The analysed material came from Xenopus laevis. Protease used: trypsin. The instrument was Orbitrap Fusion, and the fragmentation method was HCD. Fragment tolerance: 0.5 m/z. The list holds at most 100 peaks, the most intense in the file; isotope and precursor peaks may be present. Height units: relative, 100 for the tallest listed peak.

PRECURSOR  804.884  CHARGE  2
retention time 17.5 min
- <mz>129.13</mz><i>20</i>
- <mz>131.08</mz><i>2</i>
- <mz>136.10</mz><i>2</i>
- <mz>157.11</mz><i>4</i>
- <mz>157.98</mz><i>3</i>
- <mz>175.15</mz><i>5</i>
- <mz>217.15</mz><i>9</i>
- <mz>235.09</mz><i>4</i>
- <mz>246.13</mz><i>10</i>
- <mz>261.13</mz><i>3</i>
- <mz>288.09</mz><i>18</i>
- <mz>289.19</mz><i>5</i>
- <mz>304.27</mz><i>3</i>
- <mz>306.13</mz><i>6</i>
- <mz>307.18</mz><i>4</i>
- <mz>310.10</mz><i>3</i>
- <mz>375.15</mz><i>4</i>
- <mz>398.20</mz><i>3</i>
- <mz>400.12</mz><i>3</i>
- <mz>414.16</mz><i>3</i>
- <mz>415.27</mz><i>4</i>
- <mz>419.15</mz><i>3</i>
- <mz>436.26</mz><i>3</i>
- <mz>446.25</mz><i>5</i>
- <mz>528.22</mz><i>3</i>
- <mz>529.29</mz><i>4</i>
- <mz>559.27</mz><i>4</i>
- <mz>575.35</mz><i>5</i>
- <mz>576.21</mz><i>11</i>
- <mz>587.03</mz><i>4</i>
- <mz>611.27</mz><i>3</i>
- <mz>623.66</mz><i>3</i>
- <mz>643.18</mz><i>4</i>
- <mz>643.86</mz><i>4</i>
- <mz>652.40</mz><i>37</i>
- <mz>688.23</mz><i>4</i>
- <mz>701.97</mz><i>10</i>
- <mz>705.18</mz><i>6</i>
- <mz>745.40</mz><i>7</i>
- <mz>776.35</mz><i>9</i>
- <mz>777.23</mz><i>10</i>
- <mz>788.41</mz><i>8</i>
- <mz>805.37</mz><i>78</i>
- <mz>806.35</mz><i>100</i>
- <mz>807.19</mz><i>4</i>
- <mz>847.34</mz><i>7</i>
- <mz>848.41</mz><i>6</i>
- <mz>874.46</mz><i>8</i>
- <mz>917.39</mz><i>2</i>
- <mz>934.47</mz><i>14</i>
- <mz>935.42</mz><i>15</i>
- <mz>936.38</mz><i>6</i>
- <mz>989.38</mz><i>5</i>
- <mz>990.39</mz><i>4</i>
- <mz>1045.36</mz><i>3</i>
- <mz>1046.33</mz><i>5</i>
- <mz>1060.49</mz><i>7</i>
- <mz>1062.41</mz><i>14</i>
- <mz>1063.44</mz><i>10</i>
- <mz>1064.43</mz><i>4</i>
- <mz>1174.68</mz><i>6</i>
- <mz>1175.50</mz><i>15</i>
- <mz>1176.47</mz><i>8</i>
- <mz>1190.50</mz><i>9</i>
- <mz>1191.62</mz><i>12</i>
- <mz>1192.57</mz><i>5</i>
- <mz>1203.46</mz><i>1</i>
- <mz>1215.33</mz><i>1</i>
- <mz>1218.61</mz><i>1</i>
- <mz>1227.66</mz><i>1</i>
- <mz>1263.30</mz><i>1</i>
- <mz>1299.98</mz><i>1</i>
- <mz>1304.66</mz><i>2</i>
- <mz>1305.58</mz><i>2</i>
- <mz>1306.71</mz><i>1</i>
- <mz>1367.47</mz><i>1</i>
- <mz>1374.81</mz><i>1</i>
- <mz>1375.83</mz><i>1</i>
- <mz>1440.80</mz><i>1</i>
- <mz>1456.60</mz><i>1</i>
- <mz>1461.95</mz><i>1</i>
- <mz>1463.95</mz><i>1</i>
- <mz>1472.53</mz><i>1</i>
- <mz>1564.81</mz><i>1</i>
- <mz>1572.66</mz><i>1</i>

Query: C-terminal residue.
Arginine (R).

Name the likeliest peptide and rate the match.
* FSALQQSAAESQDAR (very strong, 99%)

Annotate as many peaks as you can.
y1 175.15 | y2 246.13 | y5 576.21 | y6 705.18 | y7 776.35 | y8 847.34 | y9 934.47 | y10 1062.41 | y11 1190.50 | y12^2 652.40 | y13 1374.81 | b2 235.09 | b3 306.13 | b4 419.15 | y1-18 157.11 | y5-17 559.27 | y6-17 688.23 | y8-18^2 415.27 | y9-17 917.39 | b2-18 217.15 | b3-18 288.09 | b5-18 529.29 | b7-17 745.40 | y10 13C 1063.44

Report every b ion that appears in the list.
b2, b3 and b4.

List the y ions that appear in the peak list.
y1, y2, y5, y6, y7, y8, y9, y10, y11, y12 and y13.